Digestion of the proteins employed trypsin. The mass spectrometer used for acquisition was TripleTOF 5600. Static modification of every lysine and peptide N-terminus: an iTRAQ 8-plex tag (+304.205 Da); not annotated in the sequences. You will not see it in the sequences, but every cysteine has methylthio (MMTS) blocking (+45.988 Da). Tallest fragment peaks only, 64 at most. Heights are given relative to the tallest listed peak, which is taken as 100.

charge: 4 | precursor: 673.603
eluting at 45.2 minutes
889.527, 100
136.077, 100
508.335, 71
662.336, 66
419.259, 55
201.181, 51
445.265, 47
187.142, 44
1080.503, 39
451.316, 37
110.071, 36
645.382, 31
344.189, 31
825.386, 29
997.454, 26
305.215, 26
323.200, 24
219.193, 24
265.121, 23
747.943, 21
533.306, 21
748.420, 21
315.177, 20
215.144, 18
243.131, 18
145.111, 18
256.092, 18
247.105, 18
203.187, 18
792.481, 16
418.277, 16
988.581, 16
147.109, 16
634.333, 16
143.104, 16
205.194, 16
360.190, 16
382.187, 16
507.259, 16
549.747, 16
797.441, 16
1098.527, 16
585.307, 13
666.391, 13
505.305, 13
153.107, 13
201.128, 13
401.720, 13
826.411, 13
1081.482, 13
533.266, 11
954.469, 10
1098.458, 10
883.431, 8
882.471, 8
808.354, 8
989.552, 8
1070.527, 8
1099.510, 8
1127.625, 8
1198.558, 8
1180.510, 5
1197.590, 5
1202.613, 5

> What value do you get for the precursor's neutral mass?
The value is 2690.383 Da, the product of (m/z − 1.00728) and 4.

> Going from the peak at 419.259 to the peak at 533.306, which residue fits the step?
That is a gap of 114.047, so it matches asparagine (N) (residue mass 114.043).

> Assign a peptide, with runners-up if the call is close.
NNEYGDTVYTIEVPFHGK
Assignment confidence: very high, 99%

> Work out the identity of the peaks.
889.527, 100 [y5]
136.077, 100 [imm(Y)]
508.335, 71 [y2]
662.336, 66 [b3]
419.259, 55 [b1]
201.181, 51 [?]
445.265, 47 [y5++]
187.142, 44 [?]
1080.503, 39 [b7-H2O]
451.316, 37 [y1]
110.071, 36 [imm(H)]
645.382, 31 [?]
344.189, 31 [?]
825.386, 29 [?]
997.454, 26 [b6]
305.215, 26 [intact tag]
323.200, 24 [y3++]
219.193, 24 [?]
265.121, 23 [int YT]
747.943, 21 [?]
533.306, 21 [b2]
748.420, 21 [?]
315.177, 20 [?]
215.144, 18 [?]
243.131, 18 [?]
145.111, 18 [?]
256.092, 18 [?]
247.105, 18 [?]
203.187, 18 [?]
792.481, 16 [y4]
418.277, 16 [?]
988.581, 16 [y6]
147.109, 16 [?]
634.333, 16 [?]
143.104, 16 [?]
205.194, 16 [?]
360.190, 16 [?]
382.187, 16 [int PFH]
507.259, 16 [?]
549.747, 16 [?]
797.441, 16 [y11++]
1098.527, 16 [?]
585.307, 13 [?]
666.391, 13 [y9++]
505.305, 13 [a2]
153.107, 13 [?]
201.128, 13 [?]
401.720, 13 [?]
826.411, 13 [?]
1081.482, 13 [b7-NH3]
533.266, 11 [?]
954.469, 10 [?]
1098.458, 10 [?]
883.431, 8 [?]
882.471, 8 [?]
808.354, 8 [?]
989.552, 8 [?]
1070.527, 8 [?]
1099.510, 8 [?]
1127.625, 8 [?]
1198.558, 8 [?]
1180.510, 5 [?]
1197.590, 5 [b8]
1202.613, 5 [?]

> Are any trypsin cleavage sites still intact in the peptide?
No missed cleavages.